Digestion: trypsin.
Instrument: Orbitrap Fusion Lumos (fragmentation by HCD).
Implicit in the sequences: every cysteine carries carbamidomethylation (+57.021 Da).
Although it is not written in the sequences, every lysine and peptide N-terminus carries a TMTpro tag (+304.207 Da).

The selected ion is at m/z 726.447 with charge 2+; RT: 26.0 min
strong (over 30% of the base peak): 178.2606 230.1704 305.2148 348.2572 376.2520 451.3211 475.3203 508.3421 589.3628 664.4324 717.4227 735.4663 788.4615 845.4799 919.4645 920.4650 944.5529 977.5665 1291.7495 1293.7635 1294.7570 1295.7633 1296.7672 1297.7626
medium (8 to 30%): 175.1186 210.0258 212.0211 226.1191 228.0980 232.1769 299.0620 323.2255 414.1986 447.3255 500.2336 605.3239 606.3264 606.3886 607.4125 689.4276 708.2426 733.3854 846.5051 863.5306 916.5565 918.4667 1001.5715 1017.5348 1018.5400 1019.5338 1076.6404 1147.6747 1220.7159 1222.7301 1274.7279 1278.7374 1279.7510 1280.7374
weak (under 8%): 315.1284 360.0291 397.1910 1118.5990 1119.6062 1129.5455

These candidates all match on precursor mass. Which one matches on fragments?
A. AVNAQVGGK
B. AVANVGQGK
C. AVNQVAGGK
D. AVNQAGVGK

Candidate D. Series b and y, matched ions: 12 for A, 8 for B, 12 for C and 16 for D.

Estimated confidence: near certain, 99%
Peak assignments: 305.21 [intact tag], 348.26 [a1], 376.25 [b1], 447.33 [a2], 451.32 [y1], 475.32 [b2], 508.34 [y2], 589.36 [b3], 607.41 [y3], 664.43 [y4], 689.43 [a4], 717.42 [b4], 735.47 [y5], 788.46 [b5], 845.48 [b6], 846.51 [y6-NH3], 863.53 [y6], 916.56 [a7], 944.55 [b7], 977.57 [y7], 1001.57 [b8], 1076.64 [y8]